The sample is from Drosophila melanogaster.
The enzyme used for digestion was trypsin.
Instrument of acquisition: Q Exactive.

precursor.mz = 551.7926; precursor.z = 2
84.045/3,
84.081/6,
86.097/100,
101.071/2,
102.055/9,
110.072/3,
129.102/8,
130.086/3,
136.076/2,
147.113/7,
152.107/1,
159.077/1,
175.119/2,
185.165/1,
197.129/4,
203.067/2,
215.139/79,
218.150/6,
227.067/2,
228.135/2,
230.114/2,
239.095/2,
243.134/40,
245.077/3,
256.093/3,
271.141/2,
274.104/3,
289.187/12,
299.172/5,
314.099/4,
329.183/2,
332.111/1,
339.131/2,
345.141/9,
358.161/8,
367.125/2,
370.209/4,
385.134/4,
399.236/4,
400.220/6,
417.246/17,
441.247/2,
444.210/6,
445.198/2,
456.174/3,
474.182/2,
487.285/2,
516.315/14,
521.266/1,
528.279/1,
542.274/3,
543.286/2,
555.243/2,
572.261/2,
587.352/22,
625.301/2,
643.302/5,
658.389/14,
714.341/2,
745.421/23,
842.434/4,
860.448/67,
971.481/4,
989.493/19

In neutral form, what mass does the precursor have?
Take the m/z, subtract 1.00728, multiply what remains by 2, and you get 1101.571 Da.

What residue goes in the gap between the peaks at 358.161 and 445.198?
That is a gap of 87.037, so it matches serine (S) (residue mass 87.032).

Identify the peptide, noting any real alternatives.
LEDSAAVQAAK (99%)

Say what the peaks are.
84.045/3 immonium E-H2O,
84.081/6 immonium K-NH3,
86.097/100 immonium L/I,
101.071/2 immonium Q,
102.055/9 immonium E,
110.072/3 unknown,
129.102/8 y1-H2O,
130.086/3 y1-NH3,
136.076/2 unknown,
147.113/7 y1,
152.107/1 unknown,
159.077/1 internal SA,
175.119/2 unknown,
185.165/1 unknown,
197.129/4 unknown,
203.067/2 internal DS,
215.139/79 a2,
218.150/6 y2,
227.067/2 internal ED-H2O,
228.135/2 internal VQ,
230.114/2 internal SAA,
239.095/2 unknown,
243.134/40 b2,
245.077/3 internal ED,
256.093/3 internal DSA-H2O,
271.141/2 internal QAA,
274.104/3 internal DSA,
289.187/12 y3,
299.172/5 internal AVQ,
314.099/4 internal EDS-H2O,
329.183/2 internal SAAV,
332.111/1 internal EDS,
339.131/2 unknown,
345.141/9 internal DSAA,
358.161/8 b3,
367.125/2 unknown,
370.209/4 internal AAVQ,
385.134/4 unknown,
399.236/4 y4-H2O,
400.220/6 y4-NH3,
417.246/17 y4,
441.247/2 unknown,
444.210/6 unknown,
445.198/2 b4,
456.174/3 unknown,
474.182/2 unknown,
487.285/2 unknown,
516.315/14 y5,
521.266/1 unknown,
528.279/1 unknown,
542.274/3 unknown,
543.286/2 unknown,
555.243/2 unknown,
572.261/2 unknown,
587.352/22 y6,
625.301/2 unknown,
643.302/5 unknown,
658.389/14 y7,
714.341/2 unknown,
745.421/23 y8,
842.434/4 y9-H2O,
860.448/67 y9,
971.481/4 y10-H2O,
989.493/19 y10

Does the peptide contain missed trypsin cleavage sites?
None.

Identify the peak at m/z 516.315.
The ion observed at m/z 516.315 is y5. It represents the last 5 residues (VQAAK), charge 1+.

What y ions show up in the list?
y1, y2, y3, y4, y5, y6, y7, y8, y9 and y10.

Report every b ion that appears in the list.
b2, b3 and b4.